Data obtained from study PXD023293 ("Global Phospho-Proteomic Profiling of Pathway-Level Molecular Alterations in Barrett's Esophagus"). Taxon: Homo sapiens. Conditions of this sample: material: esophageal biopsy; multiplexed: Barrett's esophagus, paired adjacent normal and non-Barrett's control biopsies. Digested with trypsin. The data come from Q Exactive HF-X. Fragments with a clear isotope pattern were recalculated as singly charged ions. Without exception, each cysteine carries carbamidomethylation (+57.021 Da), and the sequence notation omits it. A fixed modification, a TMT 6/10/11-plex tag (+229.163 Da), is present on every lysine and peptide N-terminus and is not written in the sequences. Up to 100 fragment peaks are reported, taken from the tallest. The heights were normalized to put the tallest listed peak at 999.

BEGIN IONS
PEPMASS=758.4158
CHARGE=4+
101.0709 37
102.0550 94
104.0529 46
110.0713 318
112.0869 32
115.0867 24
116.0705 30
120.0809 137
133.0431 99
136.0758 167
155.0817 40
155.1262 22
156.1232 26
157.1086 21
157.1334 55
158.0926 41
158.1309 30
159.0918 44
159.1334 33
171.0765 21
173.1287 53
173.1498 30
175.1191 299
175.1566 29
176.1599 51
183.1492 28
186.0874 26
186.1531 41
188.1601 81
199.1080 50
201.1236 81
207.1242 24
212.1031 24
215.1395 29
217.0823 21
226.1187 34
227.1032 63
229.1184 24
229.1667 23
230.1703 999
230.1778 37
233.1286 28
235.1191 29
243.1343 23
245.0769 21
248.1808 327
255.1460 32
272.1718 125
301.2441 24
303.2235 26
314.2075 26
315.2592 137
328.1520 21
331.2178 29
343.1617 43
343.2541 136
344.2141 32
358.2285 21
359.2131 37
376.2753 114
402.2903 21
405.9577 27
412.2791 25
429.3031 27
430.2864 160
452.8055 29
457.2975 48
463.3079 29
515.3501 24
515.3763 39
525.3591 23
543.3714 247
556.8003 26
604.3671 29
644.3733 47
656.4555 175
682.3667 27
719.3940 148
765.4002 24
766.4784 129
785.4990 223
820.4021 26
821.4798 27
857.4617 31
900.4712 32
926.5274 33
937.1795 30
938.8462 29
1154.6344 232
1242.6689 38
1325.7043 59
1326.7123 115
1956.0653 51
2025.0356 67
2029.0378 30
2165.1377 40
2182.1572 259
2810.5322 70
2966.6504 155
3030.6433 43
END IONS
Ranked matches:
  ISILEPETGKDM[Oxidation]SPYEAYKR: probable, 90%
Modified residues: oxidation on M12
Calculated monoisotopic mass: 3029.6352 Da
Error: -0.4 ppm
Intensity explained: 48%
Backbone bonds with an ion: 9 of 19
From protein: Envoplakin (EVPL, Q92817)
Protein positions: 1686-1705
Residues whose order the peaks leave open: P6-D11, S13-E16, A17-K19
Peak assignments:
  175.1191 y1
  766.4784 y4
  1242.6689 y8
  343.2541 b1
  430.2864 b2
  543.3714 b3
  656.4555 b4
  785.4990 b5
  821.4798 b11^2
  157.1086 y1-H2O
  158.0926 y1-NH3
  515.3501 y2-NH3
  1325.7043 y9-CH4SO
  1956.0653 y13-CH4SO
  2182.1572 y15-CH4SO
  412.2791 b2-H2O
  525.3591 b3-H2O
  315.2592 a1
  402.2903 a2
  515.3763 a3
  3030.6433 p
  314.2075 internal SIL
  328.1520 internal PET
  857.4617 internal PETGKD
  102.0550 immonium E
  104.0529 immonium M
  112.0869 immonium R-NH3
  136.0758 immonium Y
  230.1703 whole tag